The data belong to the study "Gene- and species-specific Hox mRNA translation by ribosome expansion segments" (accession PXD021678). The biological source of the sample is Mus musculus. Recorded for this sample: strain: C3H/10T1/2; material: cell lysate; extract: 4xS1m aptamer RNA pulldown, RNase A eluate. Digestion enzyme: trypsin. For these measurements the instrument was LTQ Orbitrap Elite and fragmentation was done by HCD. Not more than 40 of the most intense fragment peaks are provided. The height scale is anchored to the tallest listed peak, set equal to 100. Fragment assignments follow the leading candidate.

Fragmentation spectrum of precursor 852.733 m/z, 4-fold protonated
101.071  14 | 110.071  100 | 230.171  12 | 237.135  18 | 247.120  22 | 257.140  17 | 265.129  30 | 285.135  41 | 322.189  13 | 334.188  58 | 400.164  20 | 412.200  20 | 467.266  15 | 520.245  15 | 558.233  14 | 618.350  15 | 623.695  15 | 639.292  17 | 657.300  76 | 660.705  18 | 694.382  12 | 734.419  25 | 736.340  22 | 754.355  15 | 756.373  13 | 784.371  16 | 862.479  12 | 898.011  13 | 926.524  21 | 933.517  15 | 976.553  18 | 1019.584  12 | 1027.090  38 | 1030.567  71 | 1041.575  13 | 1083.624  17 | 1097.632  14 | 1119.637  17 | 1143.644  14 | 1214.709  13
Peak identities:
322.189	y2
734.419	y6
862.479	y7
933.517	y8
467.266	y8^2
1030.567	y9
1143.644	y10
1214.709	y11
898.011	b15^2
926.524	b16^2
660.705	b17^3
694.382	b18^3
1097.632	b19^2
1041.575	y20-H2O^2
101.071	immonium Q
230.171	tag ion
Top candidate: (tmt)-IRQTVNRGPGLGSTQGQTIALPAQGLIEFR (0.90)
Mods: a TMT 6/10/11-plex tag on the N-terminus
Molecular formula: C146[13C]4H252N45[15N]O44
Calculated monoisotopic mass: 3406.9000 Da
Bonds covered: 11 of 29
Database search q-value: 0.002
Measured neutral mass: 3406.903 Da
Order not shown by the fragments: I1-Q15, G25-E28, F29-R30